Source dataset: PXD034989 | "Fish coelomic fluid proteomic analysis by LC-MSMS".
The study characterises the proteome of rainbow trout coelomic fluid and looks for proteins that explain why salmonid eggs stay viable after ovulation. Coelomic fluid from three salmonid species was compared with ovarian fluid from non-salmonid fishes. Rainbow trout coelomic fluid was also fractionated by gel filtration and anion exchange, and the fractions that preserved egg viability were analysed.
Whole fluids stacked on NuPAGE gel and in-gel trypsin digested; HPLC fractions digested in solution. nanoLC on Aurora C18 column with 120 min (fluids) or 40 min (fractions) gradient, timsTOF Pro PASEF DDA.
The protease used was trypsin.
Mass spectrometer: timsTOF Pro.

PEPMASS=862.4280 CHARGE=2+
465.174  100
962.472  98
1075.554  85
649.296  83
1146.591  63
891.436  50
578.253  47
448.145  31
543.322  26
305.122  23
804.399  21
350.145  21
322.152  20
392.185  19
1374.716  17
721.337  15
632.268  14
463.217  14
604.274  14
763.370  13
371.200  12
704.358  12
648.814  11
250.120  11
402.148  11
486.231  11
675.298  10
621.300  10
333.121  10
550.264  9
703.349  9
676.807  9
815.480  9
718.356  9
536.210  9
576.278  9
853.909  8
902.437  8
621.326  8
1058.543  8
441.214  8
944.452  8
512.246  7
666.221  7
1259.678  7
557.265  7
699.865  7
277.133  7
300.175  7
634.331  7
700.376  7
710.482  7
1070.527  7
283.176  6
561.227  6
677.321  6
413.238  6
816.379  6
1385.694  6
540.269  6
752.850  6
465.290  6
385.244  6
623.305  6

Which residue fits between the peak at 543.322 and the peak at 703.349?
They sit 160.027 apart, and that matches cysteine (C) with carbamidomethylation (residue mass 160.031).

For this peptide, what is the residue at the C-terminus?
The residue is lysine (K).

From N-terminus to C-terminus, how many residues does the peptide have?
14 residues long.

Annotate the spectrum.
322.152 a2; 350.145 b2; 413.238 internal-DIAI; 463.217 internal-YDIA; 465.174 b3; 543.322 y4; 550.264 a4; 578.253 b4; 621.300 a5; 621.326 y11-18(2+); 649.296 b5; 703.349 y5; 804.399 y6; 853.909 p-17(2+); 891.436 y7; 902.437 b8-18; 944.452 y8-18; 962.472 y8; 1058.543 y9-17; 1075.554 y9; 1146.591 y10; 1259.678 y11; 1374.716 y12

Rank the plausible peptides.
WYDIAIASTC(cam)PWLK
Match probability: 0.99

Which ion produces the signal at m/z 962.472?
m/z 962.472 is labelled y8, which refers to the last 8 residues (ASTCPWLK), charge 1+.